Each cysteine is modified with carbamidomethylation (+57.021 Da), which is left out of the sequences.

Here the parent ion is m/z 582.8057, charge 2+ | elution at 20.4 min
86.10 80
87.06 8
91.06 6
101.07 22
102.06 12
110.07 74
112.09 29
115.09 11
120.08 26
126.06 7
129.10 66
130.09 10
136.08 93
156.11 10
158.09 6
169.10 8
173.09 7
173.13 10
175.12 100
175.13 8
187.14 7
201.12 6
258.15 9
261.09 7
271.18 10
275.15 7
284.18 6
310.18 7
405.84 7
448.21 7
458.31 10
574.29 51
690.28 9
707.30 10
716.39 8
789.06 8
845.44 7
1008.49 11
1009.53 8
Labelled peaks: 175.12 is y1; 458.31 is y4; 716.39 is y6; 845.44 is y7; 1008.49 is y8; 707.30 is b5; 158.09 is y1-NH3; 271.18 is y2-NH3; 690.28 is b5-NH3; 574.29 is p-NH3++; 86.10 is immonium L/I; 102.06 is immonium E; 112.09 is immonium R-NH3; 136.08 is immonium Y
Assignment: RYEEEVALR (prob. 0.80)
Precursor neutral mass: 1163.597 Da

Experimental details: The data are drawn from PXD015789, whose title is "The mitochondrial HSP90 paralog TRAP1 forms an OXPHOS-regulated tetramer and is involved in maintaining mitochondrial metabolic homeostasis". The sample originates from Homo sapiens. Sample details: strain: HEK293T; material: mitochondrial lysate pull-down; treatment: control IP. Cleavage enzyme: trypsin. For these measurements the instrument was Q Exactive and fragmentation was done by HCD.